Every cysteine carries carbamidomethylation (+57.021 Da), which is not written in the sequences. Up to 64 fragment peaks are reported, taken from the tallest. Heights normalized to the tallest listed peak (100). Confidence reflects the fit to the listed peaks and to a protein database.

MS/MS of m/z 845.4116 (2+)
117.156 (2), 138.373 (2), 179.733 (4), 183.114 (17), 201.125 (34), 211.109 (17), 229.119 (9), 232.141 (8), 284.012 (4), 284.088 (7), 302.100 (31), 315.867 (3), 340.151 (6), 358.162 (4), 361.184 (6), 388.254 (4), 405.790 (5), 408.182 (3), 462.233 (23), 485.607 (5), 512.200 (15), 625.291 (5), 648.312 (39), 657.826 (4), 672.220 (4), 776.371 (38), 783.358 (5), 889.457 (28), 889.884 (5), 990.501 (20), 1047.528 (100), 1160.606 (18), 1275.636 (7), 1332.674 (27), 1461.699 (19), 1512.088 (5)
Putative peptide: EVEGDLGTLQWTEGR
How sure: 99%
Mods: none; Elemental formula: C72H112N20O27; Monoisotopic mass: 1688.8006 Da; Precursor mass error: +4.8 ppm; Intensity explained: 83%; Backbone bonds with an ion: 12 of 14; Protein: IQ domain-containing protein C (IQCC, Q4KMZ1); Protein positions: 39-53; Species: Homo sapiens
Peak identities: a2 = 201.125; b2-H2O = 211.109; b2 = 229.119; y2 = 232.141; internal EGD-H2O = 284.088; internal EGD = 302.100; b3-H2O = 340.151; b3 = 358.162; y3 = 361.184; y4 = 462.233; b5-H2O = 512.200; b6-H2O = 625.291; y5 = 648.312; y12-H2O 2+ = 657.826; y6 = 776.371; b8-H2O = 783.358; y7 = 889.457; y8 = 990.501; y9 = 1047.528; y10 = 1160.606; y11 = 1275.636; y13 = 1461.699

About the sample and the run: Species of origin: Homo sapiens. The proteins were cleaved with trypsin. Fragmentation type: HCD.